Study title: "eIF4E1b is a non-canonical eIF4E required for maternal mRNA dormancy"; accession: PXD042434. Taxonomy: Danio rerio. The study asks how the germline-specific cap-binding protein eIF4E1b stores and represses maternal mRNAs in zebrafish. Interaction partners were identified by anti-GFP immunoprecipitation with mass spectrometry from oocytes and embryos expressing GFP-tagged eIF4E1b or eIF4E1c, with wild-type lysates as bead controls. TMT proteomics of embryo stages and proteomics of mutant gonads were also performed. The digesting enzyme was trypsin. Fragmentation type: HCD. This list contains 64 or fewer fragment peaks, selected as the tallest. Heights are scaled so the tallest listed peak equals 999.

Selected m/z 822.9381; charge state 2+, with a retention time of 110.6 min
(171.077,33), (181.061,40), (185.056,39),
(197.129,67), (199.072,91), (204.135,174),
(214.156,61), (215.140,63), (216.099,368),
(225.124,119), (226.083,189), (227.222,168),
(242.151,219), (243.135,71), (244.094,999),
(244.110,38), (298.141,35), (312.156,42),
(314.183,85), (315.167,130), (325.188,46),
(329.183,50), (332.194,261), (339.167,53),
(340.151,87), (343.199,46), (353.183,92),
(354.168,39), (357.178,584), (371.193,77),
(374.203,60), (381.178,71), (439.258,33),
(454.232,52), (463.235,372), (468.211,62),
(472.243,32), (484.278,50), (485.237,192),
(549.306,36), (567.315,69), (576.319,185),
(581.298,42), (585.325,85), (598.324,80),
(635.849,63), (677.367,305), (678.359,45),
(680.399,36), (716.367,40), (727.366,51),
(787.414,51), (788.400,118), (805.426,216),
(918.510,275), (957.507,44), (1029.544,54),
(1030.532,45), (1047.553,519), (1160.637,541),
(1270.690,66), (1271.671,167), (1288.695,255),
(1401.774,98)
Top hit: NELQIELQTLMQGK
Confidence: 99%
Competing matches: none found
Modifications: none
Calculated monoisotopic mass: 1643.8553 Da
Mass error: +3.9 ppm
Share of listed intensity explained: 88%
Bond coverage: 11 of 13
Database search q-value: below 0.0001
Neutral mass: 1643.862 Da
Residues the ladder does not order: N1-E2, G13-K14
Fragment matches: 204.135 [y(2)] | 332.194 [y(3)] | 463.235 [y(4)] | 576.319 [y(5)] | 677.367 [y(6)] | 805.426 [y(7)] | 918.510 [y(8)] | 1047.553 [y(9)] | 1160.637 [y(10)] | 1288.695 [y(11)] | 1401.774 [y(12)] | 244.094 [b(2)] | 357.178 [b(3)] | 485.237 [b(4)] | 598.324 [b(5)] | 727.366 [b(6)] | 314.183 [y(3)-H2O] | 315.167 [y(3)-NH3] | 787.414 [y(7)-H2O] | 788.400 [y(7)-NH3] | 1029.544 [y(9)-H2O] | 1030.532 [y(9)-NH3] | 1270.690 [y(11)-H2O] | 1271.671 [y(11)-NH3] | 635.849 [y(11)-H2O^2+] | 226.083 [b(2)-H2O] | 339.167 [b(3)-H2O] | 340.151 [b(3)-NH3] | 468.211 [b(4)-NH3] | 581.298 [b(5)-NH3] | 216.099 [a(2)] | 329.183 [a(3)] | 197.129 [TL-H2O internal] | 214.156 [LQ-CO internal] | 215.140 [TL internal] | 225.124 [EL-H2O internal] | 242.151 [LQ internal] | 243.135 [EL internal] | 325.188 [LQT-H2O internal] | 343.199 [LQT internal] | 353.183 [ELQ-H2O internal] | 371.193 [ELQ internal] | 472.243 [ELQT internal] | 484.278 [ELQI internal]